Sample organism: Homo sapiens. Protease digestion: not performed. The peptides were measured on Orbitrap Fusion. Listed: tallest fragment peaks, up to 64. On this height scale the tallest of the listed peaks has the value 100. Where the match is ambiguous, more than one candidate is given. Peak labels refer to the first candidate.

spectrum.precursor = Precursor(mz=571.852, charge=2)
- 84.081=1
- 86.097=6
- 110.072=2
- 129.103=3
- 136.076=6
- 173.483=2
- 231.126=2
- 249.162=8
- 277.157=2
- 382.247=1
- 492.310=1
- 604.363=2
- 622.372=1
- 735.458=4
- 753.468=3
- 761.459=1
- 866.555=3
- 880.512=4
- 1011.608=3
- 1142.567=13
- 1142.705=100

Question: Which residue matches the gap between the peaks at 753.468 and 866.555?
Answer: The match is leucine or isoleucine (L/I): gap 113.087, residue mass 113.084.

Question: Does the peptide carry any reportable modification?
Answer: No modification to report.

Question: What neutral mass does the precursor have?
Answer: Subtract 1.00728 from the m/z and multiply the result by 2: 1141.689 Da.

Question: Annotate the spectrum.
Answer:
mz,ion
382.247,y3 +HIL
753.468,y6 +KDK
866.555,y7 +I
277.157,b2 +YI
761.459,b6
1011.608,b8 +HI
735.458,y6-H2O
880.512,b7-H2O
249.162,a2
1142.705,parent
84.081,imm. K-NH3
86.097,imm. L/I
110.072,imm. H
136.076,imm. Y

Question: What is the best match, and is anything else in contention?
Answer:
  YIIKDKHIL	almost certain

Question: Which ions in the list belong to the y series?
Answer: y3, y6 and y7.

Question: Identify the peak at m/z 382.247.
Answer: The annotation at m/z 382.247 is y3, which stands for the last 3 residues (HIL), charge 1+.

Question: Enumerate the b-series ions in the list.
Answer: b2, b6 and b8.

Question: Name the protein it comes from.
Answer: SWI/SNF-related matrix-associated actin-dependent regulator of chromatin subfamily A member 2 (SMARCA2, P51531), residues 832 to 840 (not unique: other genes encoding it, 1).